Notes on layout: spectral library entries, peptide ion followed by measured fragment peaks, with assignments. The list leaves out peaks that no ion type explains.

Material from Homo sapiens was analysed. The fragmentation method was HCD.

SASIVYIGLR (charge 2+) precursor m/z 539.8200
Masse 131.083, Int. 31 a2
Masse 136.077, Int. 5 Imm-Y
Masse 158.094, Int. 4 y1-17
Masse 159.078, Int. 24 b2
Masse 173.131, Int. 31 SI-28 internal
Masse 175.121, Int. 13 y1
Masse 201.126, Int. 13 SI internal
Masse 228.101, Int. 38 b3-18
Masse 235.147, Int. 4 VY-28 internal
Masse 246.111, Int. 19 b3
Masse 263.142, Int. 5 VY internal
Masse 282.184, Int. 5 SIV-18 internal
Masse 288.206, Int. 4 y2
Masse 300.195, Int. 4 SIV internal
Masse 328.202, Int. 7 y3-17
Masse 331.203, Int. 5 a4
Masse 334.180, Int. 3 YIG internal
Masse 341.186, Int. 18 b4-18
Masse 345.228, Int. 22 y3
Masse 359.197, Int. 4 b4
Masse 440.255, Int. 3 b5-18
Masse 441.289, Int. 4 y4-17
Masse 458.315, Int. 25 y4
Masse 604.354, Int. 4 y5-17
Masse 621.379, Int. 78 y5
Masse 720.449, Int. 100 y6
Masse 833.534, Int. 13 y7
Masse 920.567, Int. 21 y8
Posterior probability: 0.99

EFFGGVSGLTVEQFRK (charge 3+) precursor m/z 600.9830
Masse 120.081, Int. 100 Imm-F
Masse 129.103, Int. 6 y1-18
Masse 177.102, Int. 4 FG-28 internal
Masse 205.097, Int. 9 FG internal
Masse 214.119, Int. 4 GGV internal
Masse 249.124, Int. 45 a2
Masse 259.108, Int. 9 b2-18
Masse 262.119, Int. 12 FGG internal
Masse 277.119, Int. 10 b2
Masse 301.150, Int. 4 GGVS internal
Masse 303.214, Int. 4 y2
Masse 406.176, Int. 9 b3-18
Masse 454.253, Int. 8 y7^2
Masse 463.199, Int. 7 b4-18
Masse 520.219, Int. 5 b5-18
Masse 539.308, Int. 10 y9^2
Masse 573.818, Int. 3 y10-18^2
Masse 578.343, Int. 13 y4
Masse 582.824, Int. 33 y10^2
Masse 632.357, Int. 8 y11^2
Masse 660.868, Int. 15 y12^2
Masse 689.380, Int. 45 y13^2
Masse 707.385, Int. 29 y5
Masse 762.914, Int. 19 y14^2
Masse 806.453, Int. 20 y6
Masse 890.481, Int. 3 y7-17
Masse 907.500, Int. 45 y7
Masse 1020.581, Int. 6 y8
Masse 1077.606, Int. 16 y9
Masse 1164.639, Int. 22 y10
Posterior probability: 0.99